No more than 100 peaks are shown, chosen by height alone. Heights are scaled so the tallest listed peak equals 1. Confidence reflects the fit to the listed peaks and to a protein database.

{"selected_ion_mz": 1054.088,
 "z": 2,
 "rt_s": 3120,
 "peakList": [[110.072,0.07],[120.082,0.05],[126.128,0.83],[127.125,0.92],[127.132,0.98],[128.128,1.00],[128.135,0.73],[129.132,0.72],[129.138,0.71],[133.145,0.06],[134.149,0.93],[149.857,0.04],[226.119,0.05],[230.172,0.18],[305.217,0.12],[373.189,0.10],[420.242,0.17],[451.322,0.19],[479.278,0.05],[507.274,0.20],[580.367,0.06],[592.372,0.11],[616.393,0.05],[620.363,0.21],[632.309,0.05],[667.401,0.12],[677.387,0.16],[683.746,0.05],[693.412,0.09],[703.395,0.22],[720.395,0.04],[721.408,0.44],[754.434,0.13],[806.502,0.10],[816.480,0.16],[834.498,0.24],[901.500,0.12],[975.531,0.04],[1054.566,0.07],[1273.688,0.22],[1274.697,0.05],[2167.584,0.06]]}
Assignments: 451.322 -> y1; 580.367 -> y2; 667.401 -> y3; 754.434 -> y4; 901.500 -> y5; 1273.688 -> y8; 420.242 -> b1; 507.274 -> b2; 620.363 -> b3; 721.408 -> b4; 834.498 -> b5; 703.395 -> b4-H2O; 816.480 -> b5-H2O; 479.278 -> a2; 592.372 -> a3; 693.412 -> a4; 806.502 -> a5; 373.189 -> PFQ internal; 120.082 -> imm F; 305.217 -> whole tag; 126.128 -> reporter; 127.125 -> reporter; 127.132 -> reporter; 128.128 -> reporter; 128.135 -> reporter; 129.132 -> reporter; 129.138 -> reporter; 133.145 -> reporter; 134.149 -> reporter; 1274.697 -> y8 13C
Best match: [+304.2071]-DSLTLPFQFSSEK[+304.2071] (confidence 99%)
Modified residues: a TMTpro tag on the N-terminus and a TMTpro tag on K13; Formula: C84[13C]14H153N17[15N]4O29; Monoisotopic mass: 2106.1494 Da; Explained intensity: 92%; Backbone bonds with an ion: 10 of 12; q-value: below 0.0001; Protein match: Elongator complex protein 5 (Elp5, Q99L85); Protein positions: 251-263; Organism: Mus musculus; Order not shown by the fragments: P6-Q8

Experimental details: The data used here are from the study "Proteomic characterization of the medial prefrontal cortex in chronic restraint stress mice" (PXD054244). The sample originates from Mus musculus. Experimental condition: material: medial prefrontal cortex. Proteins were cut into peptides with trypsin. Instrument for these spectra: Orbitrap Fusion Lumos.